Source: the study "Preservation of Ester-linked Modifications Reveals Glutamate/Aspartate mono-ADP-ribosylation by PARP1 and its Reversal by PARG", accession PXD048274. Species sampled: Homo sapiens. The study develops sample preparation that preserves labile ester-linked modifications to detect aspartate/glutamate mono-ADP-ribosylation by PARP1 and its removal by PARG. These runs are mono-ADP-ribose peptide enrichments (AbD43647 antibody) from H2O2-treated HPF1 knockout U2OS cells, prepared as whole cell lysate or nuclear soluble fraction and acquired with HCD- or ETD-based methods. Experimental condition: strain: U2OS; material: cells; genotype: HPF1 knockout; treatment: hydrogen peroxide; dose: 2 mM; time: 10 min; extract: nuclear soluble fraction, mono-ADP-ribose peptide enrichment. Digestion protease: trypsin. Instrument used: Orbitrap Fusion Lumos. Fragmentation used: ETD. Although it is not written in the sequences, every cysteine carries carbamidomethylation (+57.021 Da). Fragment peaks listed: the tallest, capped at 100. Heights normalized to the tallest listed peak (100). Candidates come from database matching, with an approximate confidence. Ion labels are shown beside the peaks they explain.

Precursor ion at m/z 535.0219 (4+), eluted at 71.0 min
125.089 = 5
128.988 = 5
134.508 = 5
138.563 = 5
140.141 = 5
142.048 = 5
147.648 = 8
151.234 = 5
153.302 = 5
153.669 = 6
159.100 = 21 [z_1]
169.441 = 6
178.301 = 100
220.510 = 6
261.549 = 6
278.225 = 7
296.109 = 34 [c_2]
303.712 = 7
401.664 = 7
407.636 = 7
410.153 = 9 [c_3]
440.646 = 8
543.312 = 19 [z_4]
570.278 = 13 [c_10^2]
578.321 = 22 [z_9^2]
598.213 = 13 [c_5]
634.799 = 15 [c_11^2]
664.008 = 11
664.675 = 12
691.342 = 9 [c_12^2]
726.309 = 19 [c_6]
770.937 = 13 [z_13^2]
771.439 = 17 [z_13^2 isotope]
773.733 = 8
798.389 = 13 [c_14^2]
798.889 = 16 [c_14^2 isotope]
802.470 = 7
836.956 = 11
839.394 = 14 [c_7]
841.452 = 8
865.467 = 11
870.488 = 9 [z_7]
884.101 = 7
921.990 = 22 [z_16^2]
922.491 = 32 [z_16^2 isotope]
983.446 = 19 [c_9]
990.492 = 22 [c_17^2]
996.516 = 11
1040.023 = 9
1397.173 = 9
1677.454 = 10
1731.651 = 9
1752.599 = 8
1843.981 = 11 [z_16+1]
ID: M[Oxidation]MNGMKLSGREIDVRIDR - weak; MM[Oxidation]NGMKLSGREIDVRIDR - weak
Protein: Heterogeneous nuclear ribonucleoprotein M (HNRNPM, P52272) | Location: 711-728 | Organism: Homo sapiens